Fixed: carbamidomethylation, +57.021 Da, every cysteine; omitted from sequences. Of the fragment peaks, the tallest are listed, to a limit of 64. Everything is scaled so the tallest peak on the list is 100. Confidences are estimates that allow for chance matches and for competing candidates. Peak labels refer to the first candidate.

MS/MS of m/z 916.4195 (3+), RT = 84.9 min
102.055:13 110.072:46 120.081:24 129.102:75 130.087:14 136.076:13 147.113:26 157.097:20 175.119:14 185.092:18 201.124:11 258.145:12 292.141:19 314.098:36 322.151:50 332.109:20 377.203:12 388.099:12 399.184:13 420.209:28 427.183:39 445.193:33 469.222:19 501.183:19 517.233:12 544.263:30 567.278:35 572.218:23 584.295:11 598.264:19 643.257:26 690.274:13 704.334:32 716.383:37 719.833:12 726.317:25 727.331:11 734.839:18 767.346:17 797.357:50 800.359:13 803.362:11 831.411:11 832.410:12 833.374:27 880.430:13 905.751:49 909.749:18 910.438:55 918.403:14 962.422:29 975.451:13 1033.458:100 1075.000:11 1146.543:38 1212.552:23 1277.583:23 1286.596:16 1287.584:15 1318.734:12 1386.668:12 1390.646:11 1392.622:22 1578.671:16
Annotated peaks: 147.113 [y(1) +K], 420.209 [y(4) +GSE], 567.278 [y(5) +F], 704.334 [y(6) +H], 833.374 [y(7) +E], 962.422 [y(8) +E], 1033.458 [y(9) +A], 517.233 [y(9)++], 1146.543 [y(10) +I], 1277.583 [y(11) +M], 1392.622 [y(12) +D], 1578.671 [y(14) +GE], 918.403 [y(16)++ +KE], 1212.552 [y(21)++], 129.102 [y(1)-H2O], 130.087 [y(1)-NH3], 258.145 [y(2)-H2O], 102.055 [a(1)], 110.072 [imm. H], 120.081 [imm. F]
Putative peptide: [+42.0106]-SGHFEQAIKEGEDMIAEEHFGSEK - 90%
PTMs: acetylation on the N-terminus
Chemical formula: C118H175N31O43S
Monoisotopic mass: 2746.2181 Da
Precursor mass error: +6.8 ppm
Explained intensity: 40%
From protein: Spectrin beta chain, non-erythrocytic 1 (SPTBN1, Q01082)
Protein's organism: Homo sapiens
Observed mass: 2746.237 Da
Order not shown by the fragments: S1-H3, F4-I8, K9-E10, G11-E12, G21-E23

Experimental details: The origin of the sample is Homo sapiens. Recorded for this sample: material: kidney tissue; method: LC-MS/MS, Q Exactive HF. Enzyme: trypsin. Fragmentation technique: HCD.